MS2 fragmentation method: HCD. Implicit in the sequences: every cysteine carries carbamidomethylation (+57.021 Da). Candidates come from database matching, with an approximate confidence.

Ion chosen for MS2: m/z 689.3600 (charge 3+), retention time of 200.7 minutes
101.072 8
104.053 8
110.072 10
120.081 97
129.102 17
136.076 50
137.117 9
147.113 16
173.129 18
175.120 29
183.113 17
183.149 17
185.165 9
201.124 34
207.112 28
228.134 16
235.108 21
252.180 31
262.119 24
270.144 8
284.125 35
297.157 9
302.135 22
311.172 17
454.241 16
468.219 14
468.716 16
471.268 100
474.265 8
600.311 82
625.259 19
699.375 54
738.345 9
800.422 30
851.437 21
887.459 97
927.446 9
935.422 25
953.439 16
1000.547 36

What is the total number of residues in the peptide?
18 residues in total.

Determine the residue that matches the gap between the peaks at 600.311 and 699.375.
Taking the difference yields 99.064, in agreement with valine (V), residue mass 99.068.

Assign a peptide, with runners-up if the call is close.
YAENFIQSIISTVEPAQR
Match probability: 99%

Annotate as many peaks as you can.
y4	471.268
imm. F	120.081
y8	887.459
y5	600.311
y6	699.375
imm. Y	136.076
y9	1000.547
internal SI	201.124
y7	800.422
y1	175.120
a2	207.112
b8-H2O	935.422
internal NF	262.119
b2	235.108
b5	625.259
internal SI-CO	173.129
internal SI-H2O	183.113
b8	953.439
y4-NH3	454.241
internal PAQ	297.157
b6	738.345
imm. Q	101.072